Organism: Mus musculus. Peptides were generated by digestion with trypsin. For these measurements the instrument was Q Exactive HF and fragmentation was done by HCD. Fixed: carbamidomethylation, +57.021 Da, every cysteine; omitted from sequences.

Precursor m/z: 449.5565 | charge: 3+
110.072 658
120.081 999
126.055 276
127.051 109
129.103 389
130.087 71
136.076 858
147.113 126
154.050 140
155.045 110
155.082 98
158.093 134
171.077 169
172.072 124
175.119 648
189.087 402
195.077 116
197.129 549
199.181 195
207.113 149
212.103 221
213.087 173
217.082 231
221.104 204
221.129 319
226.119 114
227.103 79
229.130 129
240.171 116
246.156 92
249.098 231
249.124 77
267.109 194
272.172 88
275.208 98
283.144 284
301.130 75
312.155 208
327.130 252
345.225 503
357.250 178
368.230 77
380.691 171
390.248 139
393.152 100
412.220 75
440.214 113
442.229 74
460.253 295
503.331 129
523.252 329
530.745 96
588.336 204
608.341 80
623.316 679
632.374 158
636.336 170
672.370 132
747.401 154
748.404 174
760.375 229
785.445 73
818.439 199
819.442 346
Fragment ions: Imm-F (120.08) | y1 (175.12) | y3 (345.23) | a2 (221.13) | internal DPN (327.13) | y1-NH3 (158.09) | y2-NH3 (229.13) | y2 (246.16) | b2 (249.12)
Peptide call: TFLGPCDPNVAR
Est. probability: 0.90
Mods: only the fixed ones
Molecular formula: C58H91N17O18S
Theoretical neutral mass: 1345.6449 Da
Share of listed intensity explained: 22%
Backbone bonds with an ion: 4 of 11
From protein: Thioredoxin domain-containing protein 6 (Nme9, A0A1L1SUL6)
Organism: Mus musculus
Neutral mass: 1345.648 Da